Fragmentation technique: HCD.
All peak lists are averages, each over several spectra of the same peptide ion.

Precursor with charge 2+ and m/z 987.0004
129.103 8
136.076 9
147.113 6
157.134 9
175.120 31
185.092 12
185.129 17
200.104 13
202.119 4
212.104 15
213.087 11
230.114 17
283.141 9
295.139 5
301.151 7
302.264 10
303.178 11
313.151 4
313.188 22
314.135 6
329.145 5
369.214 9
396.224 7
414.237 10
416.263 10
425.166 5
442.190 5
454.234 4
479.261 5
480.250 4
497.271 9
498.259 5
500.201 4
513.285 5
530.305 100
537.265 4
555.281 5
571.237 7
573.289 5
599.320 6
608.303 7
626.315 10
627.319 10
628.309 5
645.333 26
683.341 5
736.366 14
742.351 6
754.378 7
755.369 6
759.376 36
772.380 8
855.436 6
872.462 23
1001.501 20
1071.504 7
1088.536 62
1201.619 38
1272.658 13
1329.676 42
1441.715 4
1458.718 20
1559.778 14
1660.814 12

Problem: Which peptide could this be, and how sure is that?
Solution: LAQTTEGALSEINN[Deamidated]NLQR
Estimated confidence: 0.95
Competing matches: LAQTTEGALSEINNN[Deamidated]LQR (0.05)

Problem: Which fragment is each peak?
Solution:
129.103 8 ?
136.076 9 ?
147.113 6 ?
157.134 9 a2
175.120 31 y1
185.092 12 ?
185.129 17 b2
200.104 13 internal AQ
202.119 4 internal QT-28
212.104 15 internal QT-18
213.087 11 ?
230.114 17 internal QT
283.141 9 internal AQT-18
295.139 5 ?
301.151 7 internal AQT
302.264 10 ?
303.178 11 y2
313.151 4 ?
313.188 22 b3
314.135 6 ?
329.145 5 ?
369.214 9 ?
396.224 7 b4-18
414.237 10 b4
416.263 10 y3
425.166 5 ?
442.190 5 ?
454.234 4 ?
479.261 5 ?
480.250 4 ?
497.271 9 b5-18
498.259 5 b5-17
500.201 4 ?
513.285 5 ?
530.305 100 y4
537.265 4 ?
555.281 5 ?
571.237 7 ?
573.289 5 ?
599.320 6 ?
608.303 7 ?
626.315 10 b6-18
627.319 10 ?
628.309 5 y5-17
645.333 26 y5
683.341 5 b7-18
736.366 14 ?
742.351 6 y6-17
754.378 7 b8-18
755.369 6 b8-18+i
759.376 36 y6
772.380 8 b8
855.436 6 y7-17
872.462 23 y7
1001.501 20 y8
1071.504 7 y9-17
1088.536 62 y9
1201.619 38 y10
1272.658 13 y11
1329.676 42 y12
1441.715 4 ?
1458.718 20 y13
1559.778 14 y14
1660.814 12 y15

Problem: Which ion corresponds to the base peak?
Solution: The identity of the m/z 530.305 peak is y4: the last 4 residues (NLQR), charge 1+.

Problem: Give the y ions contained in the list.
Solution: y1, y2, y3, y4, y5, y6, y7, y8, y9, y10, y11, y12, y13, y14 and y15.